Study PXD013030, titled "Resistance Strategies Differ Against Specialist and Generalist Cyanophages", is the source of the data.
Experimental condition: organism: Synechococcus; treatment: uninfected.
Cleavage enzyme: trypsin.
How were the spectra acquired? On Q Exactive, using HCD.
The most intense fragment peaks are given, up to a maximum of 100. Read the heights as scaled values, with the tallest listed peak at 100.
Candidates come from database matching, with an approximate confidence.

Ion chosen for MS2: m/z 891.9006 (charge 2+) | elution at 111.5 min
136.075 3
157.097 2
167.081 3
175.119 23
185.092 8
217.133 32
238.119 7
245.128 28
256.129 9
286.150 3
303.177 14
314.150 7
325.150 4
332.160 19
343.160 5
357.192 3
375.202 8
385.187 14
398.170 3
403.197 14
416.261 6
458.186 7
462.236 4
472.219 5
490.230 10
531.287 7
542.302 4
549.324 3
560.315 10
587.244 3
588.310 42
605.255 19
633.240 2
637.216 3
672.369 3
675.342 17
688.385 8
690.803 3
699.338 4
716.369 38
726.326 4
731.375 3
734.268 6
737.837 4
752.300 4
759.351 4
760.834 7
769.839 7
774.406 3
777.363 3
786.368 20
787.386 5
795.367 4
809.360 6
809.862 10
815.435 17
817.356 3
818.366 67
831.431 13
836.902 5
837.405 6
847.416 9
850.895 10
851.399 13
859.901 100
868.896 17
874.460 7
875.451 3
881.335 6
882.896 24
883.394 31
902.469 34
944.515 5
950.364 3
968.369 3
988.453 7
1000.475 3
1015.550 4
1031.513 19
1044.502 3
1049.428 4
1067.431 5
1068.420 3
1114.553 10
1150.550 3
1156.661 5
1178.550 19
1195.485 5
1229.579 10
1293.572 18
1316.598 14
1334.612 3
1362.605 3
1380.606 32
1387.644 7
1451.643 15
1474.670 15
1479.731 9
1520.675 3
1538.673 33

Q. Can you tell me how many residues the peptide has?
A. Its length is 16 residues.

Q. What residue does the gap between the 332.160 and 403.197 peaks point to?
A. The observed gap, 71.037, agrees with the residue mass of alanine (A), 71.037.

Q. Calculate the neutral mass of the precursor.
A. (m/z − 1.00728) × 2 = 1781.787 Da.

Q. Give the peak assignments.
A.
| m/z | ion |
|---|---|
| 175.119 | y1 +R |
| 303.177 | y2 +Q |
| 416.261 | y3 +I |
| 531.287 | y4 +S[Formyl] |
| 588.310 | y5 +G |
| 716.369 | y6 +Q |
| 815.435 | y7 +V |
| 902.469 | y8 +S |
| 1031.513 | y9 +E |
| 1178.550 | y10 +M[Oxidation] |
| 1293.572 | y11 +D |
| 1380.606 | y12 +S |
| 690.803 | y12++ |
| 1451.643 | y13 +A |
| 726.326 | y13++ |
| 1538.673 | y14 +S |
| 769.839 | y14++ |
| 818.366 | y15++ +P |
| 245.128 | b2 +FP |
| 332.160 | b3 +S |
| 403.197 | b4 +A |
| 490.230 | b5 +S |
| 605.255 | b6 +D |
| 881.335 | b8 +M[Oxidation]E |
| 968.369 | b9 +S |
| 1067.431 | b10 +V |
| 1195.485 | b11 +Q |
| 286.150 | y2-NH3 |
| 699.338 | y6-NH3 |
| 1114.553 | y10-CH4SO |
| 1229.579 | y11-CH4SO |
| 1316.598 | y12-CH4SO |
| 1362.605 | y12-H2O |
| 1387.644 | y13-CH4SO |
| 1474.670 | y14-CH4SO |
| 1520.675 | y14-H2O |
| 737.837 | y14-CH4SO++ |
| 760.834 | y14-H2O++ |
| 786.368 | y15-CH4SO++ |
| 809.360 | y15-H2O++ |
| 314.150 | b3-H2O |
| 385.187 | b4-H2O |
| 472.219 | b5-H2O |
| 587.244 | b6-H2O |
| 950.364 | b9-H2O |
| 1049.428 | b10-H2O |
| 217.133 | a2 |
| 375.202 | a4 |
| 462.236 | a5 |
| 859.901 | prec-CH4SO++ |
| 882.896 | prec-H2O++ |
| 883.394 | prec-NH3++ |
| 157.097 | internal-PS-CO |
| 167.081 | internal-PS-H2O |
| 185.092 | internal-PS |
| 238.119 | internal-PSA-H2O |
| 256.129 | internal-PSA |
| 343.160 | internal-PSAS |
| 458.186 | internal-PSASD |
| 809.862 | y15-H2O++ 13C |

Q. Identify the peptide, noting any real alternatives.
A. FPSASDM[Oxidation]ESVQGS[Formyl]IQR - probable